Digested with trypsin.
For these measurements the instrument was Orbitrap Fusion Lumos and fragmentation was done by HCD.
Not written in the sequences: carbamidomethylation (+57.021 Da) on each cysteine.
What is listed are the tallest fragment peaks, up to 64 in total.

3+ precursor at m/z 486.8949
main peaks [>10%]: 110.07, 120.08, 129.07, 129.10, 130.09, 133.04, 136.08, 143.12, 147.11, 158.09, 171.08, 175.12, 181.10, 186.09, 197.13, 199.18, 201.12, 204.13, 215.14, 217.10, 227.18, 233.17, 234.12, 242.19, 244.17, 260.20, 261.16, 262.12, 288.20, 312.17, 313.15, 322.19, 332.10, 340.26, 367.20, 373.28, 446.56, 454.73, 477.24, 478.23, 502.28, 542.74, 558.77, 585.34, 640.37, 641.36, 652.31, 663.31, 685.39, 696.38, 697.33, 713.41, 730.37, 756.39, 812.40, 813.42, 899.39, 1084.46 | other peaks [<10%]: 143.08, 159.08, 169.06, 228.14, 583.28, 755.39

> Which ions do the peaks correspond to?
110.07 Imm-H, 120.08 Imm-F, 129.10 y_1-H2O, 130.09 y_1-NH3, 147.11 y_1, 234.12 a_2, 244.17 y_2, 262.12 b_2, 542.74 y_10²⁺, 583.28 y_5, 697.33 y_6, 899.39 y_8, 1084.46 y_10

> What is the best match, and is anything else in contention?
NFIGQSDNSDHPK
Estimated confidence: very strong
Alternatives: nothing close

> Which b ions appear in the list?
b2.

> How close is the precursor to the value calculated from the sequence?
The calculated m/z is 486.8918, so the error is +6.4 ppm.

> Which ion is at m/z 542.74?
The m/z 542.74 peak is y_10²⁺, meaning the last 10 residues (GQSDNSDHPK), charge 2+.